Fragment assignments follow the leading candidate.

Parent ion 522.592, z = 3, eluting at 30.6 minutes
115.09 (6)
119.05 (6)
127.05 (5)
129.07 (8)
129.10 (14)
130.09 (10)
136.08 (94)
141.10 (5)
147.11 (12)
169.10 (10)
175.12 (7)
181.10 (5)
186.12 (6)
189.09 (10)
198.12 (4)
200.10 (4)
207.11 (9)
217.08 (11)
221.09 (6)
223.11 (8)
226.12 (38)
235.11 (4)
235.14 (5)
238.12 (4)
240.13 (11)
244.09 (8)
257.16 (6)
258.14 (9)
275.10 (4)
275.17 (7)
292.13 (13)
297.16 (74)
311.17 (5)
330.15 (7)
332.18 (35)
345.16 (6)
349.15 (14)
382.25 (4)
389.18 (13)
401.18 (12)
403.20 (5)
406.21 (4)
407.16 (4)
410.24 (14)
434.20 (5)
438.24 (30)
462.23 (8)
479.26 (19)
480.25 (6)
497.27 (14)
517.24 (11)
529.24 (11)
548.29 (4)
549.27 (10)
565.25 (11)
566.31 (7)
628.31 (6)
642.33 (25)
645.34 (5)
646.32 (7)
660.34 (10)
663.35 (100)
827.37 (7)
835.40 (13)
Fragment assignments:
* 147.11 = y1
* 275.17 = y2
* 438.24 = y3
* 663.35 = y5
* 332.18 = y5 2+
* 835.40 = y7
* 169.10 = b2
* 297.16 = b3
* 410.24 = b4
* 497.27 = b5
* 660.34 = b6
* 129.10 = y1-H2O
* 130.09 = y1-NH3
* 257.16 = y2-H2O
* 258.14 = y2-NH3
* 548.29 = y4-H2O
* 549.27 = y4-NH3
* 646.32 = y5-NH3
* 479.26 = b5-H2O
* 480.25 = b5-NH3
* 642.33 = b6-H2O
* 141.10 = a2
* 382.25 = a4
* 129.07 = int. AG
* 198.12 = int. PQ-CO
* 200.10 = int. AQ
* 207.11 = int. YA-CO
* 226.12 = int. PQ
* 235.11 = int. YA
* 244.09 = int. AGD
* 292.13 = int. QY
* 389.18 = int. PQY
* 407.16 = int. YAGD
* 517.24 = int. PQYQ
* 136.08 = Imm-Y
First choice: PAQLSYAGDPQYQK (high)
Modified residues: none; Intensity explained: 76%; Cleavages seen: 10 of 13; Neutral mass: 1564.754 Da; Order taken from the database: P1-A2, G8-D9, P10-Q11

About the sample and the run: This sample is of Homo sapiens origin. The peptides result from digestion with trypsin. Peptides were fragmented with HCD.